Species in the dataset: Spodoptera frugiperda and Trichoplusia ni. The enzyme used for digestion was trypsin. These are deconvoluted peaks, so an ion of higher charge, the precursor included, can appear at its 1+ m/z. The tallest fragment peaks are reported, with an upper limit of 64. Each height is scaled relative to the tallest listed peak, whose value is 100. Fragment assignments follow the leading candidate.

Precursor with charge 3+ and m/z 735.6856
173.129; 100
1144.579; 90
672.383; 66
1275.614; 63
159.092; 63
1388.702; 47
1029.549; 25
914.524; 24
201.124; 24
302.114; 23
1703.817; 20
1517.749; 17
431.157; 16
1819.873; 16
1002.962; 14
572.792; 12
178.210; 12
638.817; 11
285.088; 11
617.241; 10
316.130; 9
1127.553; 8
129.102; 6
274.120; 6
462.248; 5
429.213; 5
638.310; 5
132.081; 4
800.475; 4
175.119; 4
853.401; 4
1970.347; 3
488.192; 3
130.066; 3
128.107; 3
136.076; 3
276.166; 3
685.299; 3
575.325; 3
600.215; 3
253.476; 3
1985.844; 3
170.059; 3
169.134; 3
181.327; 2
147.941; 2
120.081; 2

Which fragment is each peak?
y1 = 175.119; y2 = 276.166; y3 = 462.248; y4 = 575.325; y5 = 672.383; y6 = 800.475; y7 = 914.524; y8 = 1029.549; y9 = 1144.579; y9^2 = 572.792; y10 = 1275.614; y10^2 = 638.310; y11 = 1388.702; y12 = 1517.749; y13 = 1703.817; y15^2 = 1002.962; b2 = 201.124; y9-NH3 = 1127.553; a2 = 173.129; int WD-CO = 274.120; int WD = 302.114; int WE = 316.130; int WEL = 429.213; int DWE = 431.157; int WDW = 488.192; immonium W = 159.092

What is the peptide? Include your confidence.
1. TVWDWELMN[+0.9840]DNKPIWTR (prob. 99%)

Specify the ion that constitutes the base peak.
At m/z 173.129: a2, corresponding to the first 2 residues (TV), charge 1+, minus CO.